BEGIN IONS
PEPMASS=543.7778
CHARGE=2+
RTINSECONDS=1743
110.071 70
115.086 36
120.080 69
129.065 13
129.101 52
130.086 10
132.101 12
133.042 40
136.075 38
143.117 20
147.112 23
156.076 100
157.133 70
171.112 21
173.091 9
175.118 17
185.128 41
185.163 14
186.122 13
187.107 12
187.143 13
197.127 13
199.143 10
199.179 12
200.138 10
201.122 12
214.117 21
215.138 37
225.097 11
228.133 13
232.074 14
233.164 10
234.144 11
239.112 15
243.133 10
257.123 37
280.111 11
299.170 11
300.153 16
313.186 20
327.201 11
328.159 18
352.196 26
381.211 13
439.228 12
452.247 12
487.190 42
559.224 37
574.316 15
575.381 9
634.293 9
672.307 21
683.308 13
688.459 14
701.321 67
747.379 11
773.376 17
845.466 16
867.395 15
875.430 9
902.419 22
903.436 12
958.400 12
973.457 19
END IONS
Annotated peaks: y1+ = 147.112, y2+ = 234.144, y3+ = 381.211, y4+ = 452.247, y7+ = 773.376, y8+ = 902.419, y9+ = 973.457, b2+ = 185.128, y1-H2O+ = 129.101, y1-NH3+ = 130.086, a2+ = 157.133, immonium F = 120.080
Plausible peptides:
1) LAESSFAFSK 0.99
Cleavages seen: 7 of 9 | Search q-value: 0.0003 | Precursor neutral mass: 1085.541 Da

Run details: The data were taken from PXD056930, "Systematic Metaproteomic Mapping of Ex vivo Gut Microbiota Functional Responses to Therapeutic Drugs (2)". Sample details: organism: human gut metagenome; material: feces (ex vivo cultured gut microbiota). The peptides result from digestion with trypsin. MS instrument: Orbitrap Exploris 480 | fragmentation: HCD.